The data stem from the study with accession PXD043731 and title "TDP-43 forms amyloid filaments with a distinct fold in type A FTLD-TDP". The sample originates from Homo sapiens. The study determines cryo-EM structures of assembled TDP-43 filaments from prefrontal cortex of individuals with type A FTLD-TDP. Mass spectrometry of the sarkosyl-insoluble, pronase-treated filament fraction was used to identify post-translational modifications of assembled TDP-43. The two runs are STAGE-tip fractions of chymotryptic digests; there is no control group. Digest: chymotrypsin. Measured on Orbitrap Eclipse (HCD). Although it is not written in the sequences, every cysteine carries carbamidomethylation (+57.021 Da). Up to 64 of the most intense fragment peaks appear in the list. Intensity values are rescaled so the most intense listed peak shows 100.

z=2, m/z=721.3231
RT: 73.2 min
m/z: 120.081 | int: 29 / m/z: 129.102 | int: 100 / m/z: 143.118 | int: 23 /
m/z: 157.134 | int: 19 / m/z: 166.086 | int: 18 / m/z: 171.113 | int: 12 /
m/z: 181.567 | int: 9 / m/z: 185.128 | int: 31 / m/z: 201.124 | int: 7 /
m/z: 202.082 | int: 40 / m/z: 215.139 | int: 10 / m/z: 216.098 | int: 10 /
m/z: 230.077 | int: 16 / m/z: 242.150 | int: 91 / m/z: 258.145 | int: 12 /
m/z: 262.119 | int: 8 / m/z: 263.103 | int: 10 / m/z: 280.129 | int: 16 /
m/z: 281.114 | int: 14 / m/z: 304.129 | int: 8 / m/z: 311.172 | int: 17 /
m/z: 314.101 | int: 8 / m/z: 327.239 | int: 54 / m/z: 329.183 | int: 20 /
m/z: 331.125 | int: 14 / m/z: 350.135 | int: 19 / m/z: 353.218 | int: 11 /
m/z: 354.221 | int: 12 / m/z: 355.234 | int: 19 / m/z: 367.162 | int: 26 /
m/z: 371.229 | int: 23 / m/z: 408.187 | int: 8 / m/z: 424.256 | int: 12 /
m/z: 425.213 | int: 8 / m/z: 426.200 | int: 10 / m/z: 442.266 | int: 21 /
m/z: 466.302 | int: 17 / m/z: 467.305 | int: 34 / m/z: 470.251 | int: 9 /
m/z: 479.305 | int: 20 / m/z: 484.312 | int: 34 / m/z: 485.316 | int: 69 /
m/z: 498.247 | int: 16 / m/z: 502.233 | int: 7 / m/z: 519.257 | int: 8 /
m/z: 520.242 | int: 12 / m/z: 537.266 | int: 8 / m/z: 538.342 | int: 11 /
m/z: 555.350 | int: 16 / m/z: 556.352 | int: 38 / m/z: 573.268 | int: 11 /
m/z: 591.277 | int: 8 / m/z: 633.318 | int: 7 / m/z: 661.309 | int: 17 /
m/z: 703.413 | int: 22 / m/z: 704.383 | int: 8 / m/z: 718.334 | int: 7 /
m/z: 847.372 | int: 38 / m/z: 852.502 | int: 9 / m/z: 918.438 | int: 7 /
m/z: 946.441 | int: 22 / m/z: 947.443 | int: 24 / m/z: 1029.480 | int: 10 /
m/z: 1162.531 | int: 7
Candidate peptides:
1. GGFVHYGEVTNDF	0.99
Theoretical neutral mass: 1440.6310 Da | Intensity explained: 18% | Bond coverage: 8 of 12 | Organism: Homo sapiens | Precursor neutral mass: 1440.632 Da
Annotated peaks:
mz,ion
120.081,imm(F)
166.086,y1
262.119,b3
263.103,y2-H2O
281.114,y2
470.251,a5
498.247,b5
633.318,a6
661.309,b6
718.334,b7
847.372,b8
946.441,b9
947.443,b9 iso1
1029.480,b10-H2O